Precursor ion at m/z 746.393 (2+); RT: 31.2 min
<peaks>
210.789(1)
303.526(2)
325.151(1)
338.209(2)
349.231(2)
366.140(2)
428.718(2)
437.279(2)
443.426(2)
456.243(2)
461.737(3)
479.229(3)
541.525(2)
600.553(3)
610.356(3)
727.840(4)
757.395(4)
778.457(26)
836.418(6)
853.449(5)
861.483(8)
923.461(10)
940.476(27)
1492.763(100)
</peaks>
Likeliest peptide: [-17.0265]-QLLVDSPPAC[+57.0215]RPR (confidence 0.90)
Bond coverage: 4 of 12; Protein match: CBM20 domain-containing protein (CHLRE_17g719900v5, A0A2K3CQ83); Species: Chlamydomonas reinhardtii
Fragment assignments:
338.209 b3
437.279 b4
461.737 y8-H2O++
836.418 y7-NH3
853.449 y7
923.461 y8-NH3
940.476 y8

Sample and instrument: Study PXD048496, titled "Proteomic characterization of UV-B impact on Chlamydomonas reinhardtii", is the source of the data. Material from Chlamydomonas reinhardtii was analysed. Sample details: material: cells, membrane-enriched pellet; treatment: control (UV-B blocked); time: 16 h; medium: High Salt Medium. Peptides were generated by digestion with trypsin. Data were collected on Q Exactive HF.